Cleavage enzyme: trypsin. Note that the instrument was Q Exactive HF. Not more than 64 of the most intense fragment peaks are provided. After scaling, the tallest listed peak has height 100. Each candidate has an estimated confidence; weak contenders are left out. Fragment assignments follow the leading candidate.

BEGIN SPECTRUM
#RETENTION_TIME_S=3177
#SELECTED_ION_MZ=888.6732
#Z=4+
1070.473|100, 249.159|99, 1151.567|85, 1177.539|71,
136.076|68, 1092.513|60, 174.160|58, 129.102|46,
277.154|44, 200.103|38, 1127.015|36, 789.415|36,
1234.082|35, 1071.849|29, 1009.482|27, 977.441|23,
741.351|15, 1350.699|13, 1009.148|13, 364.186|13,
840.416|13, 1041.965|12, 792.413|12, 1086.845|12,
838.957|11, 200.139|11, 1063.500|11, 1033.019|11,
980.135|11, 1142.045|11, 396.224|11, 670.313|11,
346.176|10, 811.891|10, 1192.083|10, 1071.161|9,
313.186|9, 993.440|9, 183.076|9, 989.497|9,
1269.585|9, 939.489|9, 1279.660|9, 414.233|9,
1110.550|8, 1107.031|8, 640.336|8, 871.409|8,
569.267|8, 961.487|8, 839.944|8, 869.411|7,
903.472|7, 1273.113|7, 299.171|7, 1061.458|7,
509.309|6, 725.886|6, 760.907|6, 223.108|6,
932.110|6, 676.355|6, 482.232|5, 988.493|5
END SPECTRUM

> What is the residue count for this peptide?
34 residues long.

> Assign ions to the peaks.
482.232 (y4), 569.267 (y5 +S), 670.313 (y6 +T), 741.351 (y7 +A), 840.416 (y8 +V), 939.489 (y9 +V), 1151.567 (y11 +PD), 1279.660 (y12 +K), 640.336 (y12++), 1350.699 (y13 +A), 760.907 (y15++ +AV), 789.415 (y16++ +G), 838.957 (y17++ +V), 903.472 (y18++ +E), 989.497 (y20++ +GD), 1033.019 (y21++ +S), 1142.045 (y23++ +AM[+15.9949]), 1273.113 (y25++ +YV), 980.135 (y29+++), 1009.148 (y30+++ +S), 1063.500 (y31+++ +Y), 1092.513 (y32+++ +S), 277.154 (b2 +YL), 364.186 (b3 +S), 1269.585 (b11), 346.176 (b3-H2O), 249.159 (a2), 200.103 (internal AQ), 200.139 (internal AK), 299.171 (internal GAVA), 136.076 (immonium Y), 1009.482 (y30+++ 13C)

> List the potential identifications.
  YLSYSGAQHYVAM[+15.9949]SGDEVGAVAKPDVVATSGSYR (0.99)

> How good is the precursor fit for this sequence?
Theory gives m/z 888.6741; the error is then -1.1 ppm.

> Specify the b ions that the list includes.
b2, b3 and b11.

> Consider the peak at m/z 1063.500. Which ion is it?
The m/z 1063.500 peak is y31+++, meaning the last 31 residues (YSGAQHYVAMSGDEVGAVAKPDVVATSGSYR), charge 3+.

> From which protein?
SH3 domain-containing protein (JH395_04225, A0AAX1KBQ8, Lactiplantibacillus plantarum), residues 540 to 573 (shared; other genes: 1).